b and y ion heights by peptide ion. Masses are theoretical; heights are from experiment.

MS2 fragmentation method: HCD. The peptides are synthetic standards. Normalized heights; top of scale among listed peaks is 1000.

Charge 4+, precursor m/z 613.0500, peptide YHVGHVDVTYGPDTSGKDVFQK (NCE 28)
147.113 <500> y1
297.643 <167> b5++
301.130 <500> b2
404.690 <1000> b7++
454.225 <333> b8++
504.749 <333> b9++
505.269 <500> y9++
594.278 <500> b5
605.288 <167> b17+++
611.309 <333> y11++
614.791 <333> b11++
636.335 <167> y5
639.820 <833> y12++
717.023 <667> y20+++
721.352 <1000> y13++
771.875 <667> y14++
821.410 <500> y15++
878.923 <500> y16++

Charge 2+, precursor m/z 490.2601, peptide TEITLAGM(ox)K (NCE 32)
147.113 <40> y1
231.098 <1000> b2
294.148 <60> y2
344.182 <60> b3
351.170 <190> y3
375.215 <20> y7++
422.207 <300> y4
445.229 <30> b4
535.291 <250> y5
636.339 <560> y6
749.423 <530> y7
878.465 <40> y8

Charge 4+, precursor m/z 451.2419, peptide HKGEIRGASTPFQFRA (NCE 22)
261.145 <20> y4++
266.161 <10> b2
346.521 <20> b10+++
378.872 <40> b11+++
383.206 <170> y6++
393.224 <210> y3
468.754 <40> b9++
519.278 <1000> b10++
521.283 <440> y4
567.804 <20> b11++
619.325 <10> y11++
641.339 <110> b12++
668.352 <90> y5
765.404 <20> y6

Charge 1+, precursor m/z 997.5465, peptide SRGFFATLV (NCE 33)
231.170 <192> y2
244.140 <1000> b2
301.162 <423> b3
448.230 <346> b4
595.299 <385> b5
666.336 <365> b6
767.383 <558> b7
880.468 <789> b8

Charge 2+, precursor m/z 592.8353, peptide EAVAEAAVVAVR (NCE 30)
175.119 <90> y1
201.087 <870> b2
274.187 <60> y2
300.155 <400> b3
345.224 <180> y3
371.193 <180> b4
444.293 <280> y4
492.795 <20> y10++
500.235 <60> b5
543.361 <300> y5
571.272 <60> b6
614.398 <590> y6
642.309 <30> b7
685.436 <820> y7
814.478 <730> y8
885.515 <1000> y9
984.584 <210> y10

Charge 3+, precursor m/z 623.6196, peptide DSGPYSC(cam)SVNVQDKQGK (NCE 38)
147.113 <187> y1
203.066 <264> b2
204.134 <483> y2
230.648 <22> y4++
332.193 <439> y3
357.140 <110> b4
401.725 <44> y7++
458.746 <110> y8++
460.288 <670> y4
508.280 <44> y9++
520.204 <33> b5
551.796 <176> y10++
575.315 <714> y5
631.812 <231> y11++
675.328 <561> y12++
703.373 <791> y6
756.859 <187> y13++
802.442 <472> y7
805.386 <44> y14++
916.485 <1000> y8
1015.553 <253> y9
1102.585 <374> y10
1262.616 <55> y11
1349.648 <132> y12

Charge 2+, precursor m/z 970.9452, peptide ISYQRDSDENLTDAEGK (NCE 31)
147.113 <143> y1
204.134 <1000> y2
333.177 <381> y3
404.214 <857> y4
519.241 <476> y5
604.763 <238> b10++
620.289 <524> y6
648.346 <95> b5
661.305 <143> b11++
711.828 <95> b12++
733.373 <143> y7
763.373 <190> b6
769.342 <286> b13++
804.860 <143> b14++
847.416 <190> y8
850.405 <95> b7
869.382 <95> b15++
870.887 <238> y15++
897.892 <95> b16++
914.403 <190> y16++
965.432 <762> b8
976.458 <428> y9
1094.475 <381> b9
1178.517 <143> y11
1208.518 <381> b10
1321.602 <428> b11
1422.650 <238> b12
1537.677 <762> b13
1608.714 <238> b14
1737.756 <381> b15
1794.778 <95> b16

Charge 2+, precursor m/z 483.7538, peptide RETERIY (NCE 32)
182.081 <310> y1
286.151 <100> b2
295.165 <80> y2
336.675 <1000> b5++
387.199 <120> b3
393.217 <140> b6++
451.266 <210> y3
516.241 <340> b4
580.309 <70> y4
681.357 <340> y5
810.399 <370> y6

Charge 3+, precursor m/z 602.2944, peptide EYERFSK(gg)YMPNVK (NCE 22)
147.113 <100> y1
229.142 <10> y4++
246.181 <20> y2
293.113 <70> b2
294.662 <20> y5++
360.224 <20> y3
376.194 <40> y6++
422.156 <10> b3
457.277 <990> y4
497.263 <150> y7++
527.751 <130> b7++
540.779 <110> y8++
588.317 <540> y5
609.283 <90> b8++
674.803 <100> b9++
692.364 <180> y10++
725.325 <60> b5
751.381 <1000> y6
756.885 <550> y11++
812.357 <140> b6
829.885 <30> b12++
838.417 <100> y12++
993.519 <50> y7
1054.495 <20> b7
1080.551 <20> y8

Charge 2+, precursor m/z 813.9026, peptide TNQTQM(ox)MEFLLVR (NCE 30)
175.119 <790> y1
216.098 <640> b2
274.187 <580> y2
344.156 <460> b3
387.271 <730> y3
445.204 <240> b4
500.355 <510> y4
647.424 <750> y5
776.466 <760> y6
907.507 <1000> y7
1054.542 <830> y8
1182.601 <810> y9
1283.649 <590> y10
1411.707 <130> y11

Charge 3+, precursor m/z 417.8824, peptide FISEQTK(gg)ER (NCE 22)
175.119 <50> y1
261.160 <240> b2
273.653 <10> y3++
304.162 <180> y2
324.177 <40> y4++
348.192 <20> b3
388.206 <130> y5++
452.728 <50> y6++
477.234 <20> b4
496.244 <1000> y7++
546.299 <150> y3
552.786 <180> y8++
605.293 <20> b5
647.347 <200> y4
775.406 <140> y5
904.448 <10> y6
991.480 <10> y7